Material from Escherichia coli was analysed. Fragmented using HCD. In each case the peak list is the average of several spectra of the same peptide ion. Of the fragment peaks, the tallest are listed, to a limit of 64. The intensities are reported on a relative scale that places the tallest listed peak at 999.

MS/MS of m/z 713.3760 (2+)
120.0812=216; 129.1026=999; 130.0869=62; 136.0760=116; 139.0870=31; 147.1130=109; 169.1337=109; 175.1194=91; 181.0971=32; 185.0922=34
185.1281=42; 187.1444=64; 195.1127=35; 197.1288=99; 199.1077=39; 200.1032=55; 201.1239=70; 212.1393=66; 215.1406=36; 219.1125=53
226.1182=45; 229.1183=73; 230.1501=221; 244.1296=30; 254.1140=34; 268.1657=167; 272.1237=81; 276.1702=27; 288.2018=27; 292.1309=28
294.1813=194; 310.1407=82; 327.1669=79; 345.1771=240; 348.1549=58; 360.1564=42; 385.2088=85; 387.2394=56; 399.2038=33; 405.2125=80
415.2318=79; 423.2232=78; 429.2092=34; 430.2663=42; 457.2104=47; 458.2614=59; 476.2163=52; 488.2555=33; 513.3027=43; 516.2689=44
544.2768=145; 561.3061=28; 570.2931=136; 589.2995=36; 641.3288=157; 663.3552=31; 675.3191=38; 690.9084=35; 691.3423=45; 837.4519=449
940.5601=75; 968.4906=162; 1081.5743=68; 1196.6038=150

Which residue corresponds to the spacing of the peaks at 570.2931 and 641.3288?
The interval measures 71.0357 and matches alanine (A), residue mass 71.0371.

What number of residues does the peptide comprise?
The peptide has 12 residues.

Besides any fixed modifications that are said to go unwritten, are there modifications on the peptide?
No modification to report.

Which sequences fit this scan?
TKDIMPVAFEFK
Reliability: confident, 99%
Not ruled out: none found

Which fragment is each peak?
imm(F) = 120.0812 | y1-H2O = 129.1026 | y1-NH3 = 130.0869 | y1 = 147.1130 | int(PV-CO) = 169.1337 | int(PV) = 197.1288 | int(DI-CO) = 201.1239 | b2-H2O = 212.1393 | int(AF) = 219.1125 | int(DI) = 229.1183 | b2 = 230.1501 | int(KD) = 244.1296 | int(PVA) = 268.1657 | y2-H2O = 276.1702 | y2 = 294.1813 | b3-H2O = 327.1669 | b3 = 345.1771 | int(AFE) = 348.1549 | int(DIM) = 360.1564 | int(MPVA) = 399.2038 | y3-H2O = 405.2125 | int(PVAF) = 415.2318 | y3 = 423.2232 | a4 = 430.2663 | int(DIMP) = 457.2104 | b4 = 458.2614 | int(KDIM) = 488.2555 | int(PVAFE) = 544.2768 | a5 = 561.3061 | y4 = 570.2931 | b5 = 589.2995 | y5 = 641.3288 | int(PVAFEF) = 691.3423 | y7 = 837.4519 | y8 = 968.4906 | y9 = 1081.5743 | y10 = 1196.6038

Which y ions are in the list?
y1, y2, y3, y4, y5, y7, y8, y9 and y10.